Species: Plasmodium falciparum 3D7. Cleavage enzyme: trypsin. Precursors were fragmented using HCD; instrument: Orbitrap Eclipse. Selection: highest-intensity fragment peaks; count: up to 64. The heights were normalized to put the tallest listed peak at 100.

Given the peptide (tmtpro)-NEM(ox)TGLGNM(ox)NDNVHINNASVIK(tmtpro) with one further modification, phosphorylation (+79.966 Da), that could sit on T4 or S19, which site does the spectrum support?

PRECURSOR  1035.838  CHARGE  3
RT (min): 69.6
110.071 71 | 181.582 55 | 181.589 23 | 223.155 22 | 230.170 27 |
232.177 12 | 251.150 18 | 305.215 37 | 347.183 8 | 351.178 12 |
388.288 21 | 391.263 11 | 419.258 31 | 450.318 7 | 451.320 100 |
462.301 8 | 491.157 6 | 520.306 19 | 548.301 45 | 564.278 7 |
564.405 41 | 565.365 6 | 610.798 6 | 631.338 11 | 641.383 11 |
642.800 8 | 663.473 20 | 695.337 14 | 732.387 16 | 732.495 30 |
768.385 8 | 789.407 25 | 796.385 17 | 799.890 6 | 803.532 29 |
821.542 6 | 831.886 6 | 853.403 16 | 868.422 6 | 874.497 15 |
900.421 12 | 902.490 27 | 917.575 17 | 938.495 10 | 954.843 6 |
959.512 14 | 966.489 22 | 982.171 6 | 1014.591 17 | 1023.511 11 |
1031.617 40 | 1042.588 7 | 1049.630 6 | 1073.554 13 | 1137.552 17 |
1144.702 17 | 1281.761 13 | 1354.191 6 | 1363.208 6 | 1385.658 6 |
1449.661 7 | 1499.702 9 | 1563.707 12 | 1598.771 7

The evidence from b4 at 796.385, b6 at 966.489 and b8 at 1137.552 fits S19 and not T4. The position is S19, as in (tmtpro)-NEM(ox)TGLGNM(ox)NDNVHINNAS(ph)VIK(tmtpro).

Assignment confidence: 0.99
Ion assignments:
| m/z | ion |
|---|---|
| 451.320 | y1 |
| 564.405 | y2 |
| 663.473 | y3 |
| 419.258 | b1 |
| 548.301 | b2 |
| 695.337 | b3 |
| 796.385 | b4 |
| 853.403 | b5 |
| 966.489 | b6 |
| 1023.511 | b7 |
| 1137.552 | b8 |
| 732.495 | y4-H3PO4 |
| 803.532 | y5-H3PO4 |
| 917.575 | y6-H3PO4 |
| 1031.617 | y7-H3PO4 |
| 1144.702 | y8-H3PO4 |
| 1281.761 | y9-H3PO4 |
| 641.383 | y9-H3PO4(2+) |
| 631.338 | b3-CH4SO |
| 732.387 | b4-CH4SO |
| 789.407 | b5-CH4SO |
| 902.490 | b6-CH4SO |
| 959.512 | b7-CH4SO |
| 1073.554 | b8-CH4SO |
| 1449.661 | b11-CH4SO |
| 1563.707 | b12-CH4SO |
| 391.263 | a1 |
| 520.306 | a2 |
| 768.385 | a4 |
| 938.495 | a6 |
| 223.155 | internal HI-CO |
| 251.150 | internal HI |
| 351.178 | internal NVH |
| 491.157 | internal NM(ox)ND |
| 110.071 | immonium H |
| 305.215 | cleaved tag |